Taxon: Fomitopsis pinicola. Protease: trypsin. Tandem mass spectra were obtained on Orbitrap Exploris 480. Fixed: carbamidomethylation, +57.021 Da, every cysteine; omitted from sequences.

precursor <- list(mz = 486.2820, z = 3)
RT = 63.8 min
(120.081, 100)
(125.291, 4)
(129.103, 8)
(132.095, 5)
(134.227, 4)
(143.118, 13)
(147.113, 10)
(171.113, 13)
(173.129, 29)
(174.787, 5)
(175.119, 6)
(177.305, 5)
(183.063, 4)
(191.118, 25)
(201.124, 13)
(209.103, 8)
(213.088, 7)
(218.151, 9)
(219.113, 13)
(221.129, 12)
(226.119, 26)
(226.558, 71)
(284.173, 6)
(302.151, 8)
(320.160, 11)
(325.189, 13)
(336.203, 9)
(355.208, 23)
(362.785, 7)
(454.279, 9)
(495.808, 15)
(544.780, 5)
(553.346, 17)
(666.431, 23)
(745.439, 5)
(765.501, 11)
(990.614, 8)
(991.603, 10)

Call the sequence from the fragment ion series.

Precursor at m/z 486.2820 and 3+, hence neutral mass 1455.824 Da.

y-ion ladder, read starting at the C-terminus, from H2O plus a proton (19.018):
y1 147.113: +128.095 = K
y2 218.151: +71.038 = A
y3 355.208: +137.057 = H
y4 454.279: +99.071 = V
y5 553.346: +99.067 = V
y6 666.431: +113.085 = L/I
y7 765.501: +99.070 = V
y9 990.614: +225.113 = a gap that could be P + Q
The gap from the last y ion to the whole peptide (MH+) is 466.22, which corresponds to a gap, left open

b series, reading in from the N-terminus, initial value a proton (1.007):
b2 219.113: +218.106 = a gap that could be A + F
b3 320.160: +101.047 = T

Joining the ladders at b 320.160 and y 990.614: 147.06 = F

These singly charged ions give only part of the sequence: [218.106]TF[225.113]VLVVHAK. L stands for leucine or isoleucine, which have the same mass.

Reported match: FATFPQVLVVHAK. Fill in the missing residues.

218.106 Da is FA, whose residues add up to 218.106.
225.113 Da is PQ, whose residues add up to 225.111.
Whole peptide: calculated 1455.824 Da, measured 1455.824.

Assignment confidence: 0.99
Marked peaks: y1 (147.113), y2 (218.151), y3 (355.208), y4 (454.279), y5 (553.346), y6 (666.431), y7 (765.501), y9 (990.614), y9^2 (495.808), b2 (219.113), b3 (320.160), y1-H2O (129.103), y2-NH3 (201.124), b3-H2O (302.151), a2 (191.118), int HA (209.103), int PQ (226.119), int PQV (325.189), int VVH (336.203), imm(F) (120.081)